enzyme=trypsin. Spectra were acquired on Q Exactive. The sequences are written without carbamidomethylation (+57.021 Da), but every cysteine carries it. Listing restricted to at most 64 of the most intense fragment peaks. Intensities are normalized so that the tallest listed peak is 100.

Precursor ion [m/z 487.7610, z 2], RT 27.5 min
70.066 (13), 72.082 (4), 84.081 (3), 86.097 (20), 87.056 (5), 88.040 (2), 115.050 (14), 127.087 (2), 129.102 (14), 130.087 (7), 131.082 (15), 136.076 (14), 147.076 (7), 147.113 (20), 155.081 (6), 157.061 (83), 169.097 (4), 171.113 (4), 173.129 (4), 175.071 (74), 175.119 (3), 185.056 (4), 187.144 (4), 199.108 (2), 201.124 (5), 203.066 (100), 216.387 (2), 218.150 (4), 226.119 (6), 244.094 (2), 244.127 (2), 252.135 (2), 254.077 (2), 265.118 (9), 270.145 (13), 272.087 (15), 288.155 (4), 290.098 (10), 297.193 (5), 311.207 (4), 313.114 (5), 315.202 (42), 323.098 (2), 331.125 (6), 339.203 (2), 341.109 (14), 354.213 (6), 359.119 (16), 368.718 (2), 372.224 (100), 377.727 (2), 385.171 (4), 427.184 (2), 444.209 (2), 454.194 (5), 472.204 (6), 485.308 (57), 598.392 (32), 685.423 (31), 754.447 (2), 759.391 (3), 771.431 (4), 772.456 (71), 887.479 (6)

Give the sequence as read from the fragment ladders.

With a charge of 2+, the precursor at m/z 487.7610 amounts to 973.507 Da as a neutral molecule.

y ladder (C-terminus first), start = water + proton (19.018):
y1 147.113: +128.095 = K
y2 218.150: +71.037 = A
y3 315.202: +97.052 = P
y4 372.224: +57.022 = G
y5 485.308: +113.084 = L/I
y6 598.392: +113.084 = L/I
y7 685.423: +87.031 = S
y8 772.456: +87.033 = S
y9 887.479: +115.023 = D
Remaining mass between the last y ion and MH+: 87.04 = S

With a proton (1.007) as the starting point, the b ladder from the N-terminus reads:
b2 203.066: +202.059 = possibly A + M, or D + S (order not shown)
b3 290.098: +87.032 = S

It matches SDSSLLGPAK, which is 973.508 Da by calculation. The steps do not tell L from I, so the letters chosen there are not shown by the ladders.

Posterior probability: 99%
What each peak is: [(147.11, "y1"), (218.15, "y2"), (315.20, "y3"), (372.22, "y4"), (485.31, "y5"), (598.39, "y6"), (685.42, "y7"), (772.46, "y8"), (887.48, "y9"), (203.07, "b2"), (290.10, "b3"), (129.10, "y1-H2O"), (130.09, "y1-NH3"), (201.12, "y2-NH3"), (297.19, "y3-H2O"), (354.21, "y4-H2O"), (754.45, "y8-H2O"), (377.73, "y8-H2O++"), (185.06, "b2-H2O"), (272.09, "b3-H2O"), (359.12, "b4-H2O"), (472.20, "b5-H2O"), (175.07, "a2"), (127.09, "internal GP-CO"), (155.08, "internal GP"), (169.10, "internal PA"), (171.11, "internal LG"), (226.12, "internal GPA"), (270.15, "internal SSL-H2O"), (288.16, "internal SSL"), (339.20, "internal LGPA"), (70.07, "immonium P"), (84.08, "immonium K-NH3"), (86.10, "immonium L/I"), (88.04, "immonium D")]